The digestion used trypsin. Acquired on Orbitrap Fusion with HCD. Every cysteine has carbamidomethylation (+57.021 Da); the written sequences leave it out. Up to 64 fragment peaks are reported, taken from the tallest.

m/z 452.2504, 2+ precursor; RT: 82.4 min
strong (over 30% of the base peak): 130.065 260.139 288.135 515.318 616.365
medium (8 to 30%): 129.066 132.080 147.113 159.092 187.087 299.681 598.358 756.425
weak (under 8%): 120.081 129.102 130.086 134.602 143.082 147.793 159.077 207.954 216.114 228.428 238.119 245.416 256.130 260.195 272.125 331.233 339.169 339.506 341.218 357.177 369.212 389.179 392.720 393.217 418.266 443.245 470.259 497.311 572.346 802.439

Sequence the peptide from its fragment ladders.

The precursor is at m/z 452.2504, its charge is 2+, and its neutral mass is 902.486 Da.

y series (read from the C-terminus; start 19.018, water plus a proton):
y1 147.113: +128.095 = K
y2 260.195: +113.082 = L/I
y3 331.233: +71.038 = A
y4 418.266: +87.033 = S
y5 515.318: +97.052 = P
y6 616.365: +101.047 = T
y7 802.439: +186.074 = W
What is left from the last y ion to MH+: 101.05 = T

b series | from N-terminus | start H+ (1.007):
b2 288.135: +287.128 = a mass that would fit M + R, or T + W
b3 389.179: +101.044 = T

Calculated mass 902.486 Da; matched peptide TWTPSALK. The masses do not tell L from I, so that choice is not read from the ladders.

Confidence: 99%
Fragment ions:
129.102 y1-H2O
130.086 y1-NH3
147.113 y1
159.077 int SA
159.092 imm(W)
238.119 int PSA-H2O
256.130 int PSA
260.139 a2
260.195 y2
288.135 b2
299.681 y6-H2O^2
331.233 y3
357.177 int TPSA
369.212 int PSAL
389.179 b3
392.720 y7-H2O^2
393.217 y7-NH3^2
418.266 y4
443.245 p-H2O^2
497.311 y5-H2O
515.318 y5
598.358 y6-H2O
616.365 y6
802.439 y7